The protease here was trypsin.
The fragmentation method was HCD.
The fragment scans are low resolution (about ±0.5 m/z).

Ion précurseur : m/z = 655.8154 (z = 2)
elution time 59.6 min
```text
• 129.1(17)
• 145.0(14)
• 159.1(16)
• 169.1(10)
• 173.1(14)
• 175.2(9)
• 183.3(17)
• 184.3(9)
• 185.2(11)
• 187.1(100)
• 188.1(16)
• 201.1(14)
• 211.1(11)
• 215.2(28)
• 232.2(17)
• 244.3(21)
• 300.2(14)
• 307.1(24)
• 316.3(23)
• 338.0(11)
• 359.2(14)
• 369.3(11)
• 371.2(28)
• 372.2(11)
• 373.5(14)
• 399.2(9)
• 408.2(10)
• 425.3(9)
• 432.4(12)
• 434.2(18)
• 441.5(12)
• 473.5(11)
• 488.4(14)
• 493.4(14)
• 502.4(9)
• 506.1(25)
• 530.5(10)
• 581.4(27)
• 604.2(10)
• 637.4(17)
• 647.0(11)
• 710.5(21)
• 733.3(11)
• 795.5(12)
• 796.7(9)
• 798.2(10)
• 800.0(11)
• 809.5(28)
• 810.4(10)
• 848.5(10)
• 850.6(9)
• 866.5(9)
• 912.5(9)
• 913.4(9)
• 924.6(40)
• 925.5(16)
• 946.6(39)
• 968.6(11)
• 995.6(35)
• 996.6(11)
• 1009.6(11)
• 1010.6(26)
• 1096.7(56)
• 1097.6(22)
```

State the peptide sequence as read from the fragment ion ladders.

The precursor ion at m/z 655.8154 carries charge 2+, so its neutral mass is 1309.616 Da.

y series (read from the C-terminus; start 19.018, water plus a proton):
y1 175.2: +156.2 = R
y2 232.2: +57.0 = G
y4 434.2: +202.0 = maybe A + M, or D + S, or T + T; order not shown
y5 581.4: +147.2 = F
y6 710.5: +129.1 = E
y7 809.5: +99.0 = V
y8 924.6: +115.1 = D
y9 995.6: +71.0 = A
y10 1096.7: +101.1 = T
Mass difference, last y ion to MH+: 213.9 = maybe D + V, or L/I + T; order not shown

b fragments, read from the N-terminus, starting with one proton (1.007):
b2 215.2: +214.2 = maybe D + V, or L/I + T; order not shown
b3 316.3: +101.1 = T
b 502.4: +186.1 = maybe W, or A + D, or E + G, or S + V; order not shown

Reading, N- to C-terminus: {214.2}TADVEF{202.0}GR (unresolved stretches are given as masses).

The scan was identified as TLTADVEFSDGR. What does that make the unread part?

TL weighs 214.132, for the gap of 214.2.
SD weighs 202.059, for the gap of 202.0.
Whole peptide: calculated 1309.615 Da, measured 1309.616.

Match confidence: 99%
Marked peaks:
y1: 175.2
y2: 232.2
y4: 434.2
y5: 581.4
y6: 710.5
y7: 809.5
y8: 924.6
y9: 995.6
y10: 1096.7
b2: 215.2
b3: 316.3
b5: 502.4
b4-H2O: 369.3
b9-H2O: 946.6
a2: 187.1
precursor-H2O²⁺: 647.0
y7 isotope: 810.4
y8 isotope: 925.5
y9 isotope: 996.6
y10 isotope: 1097.6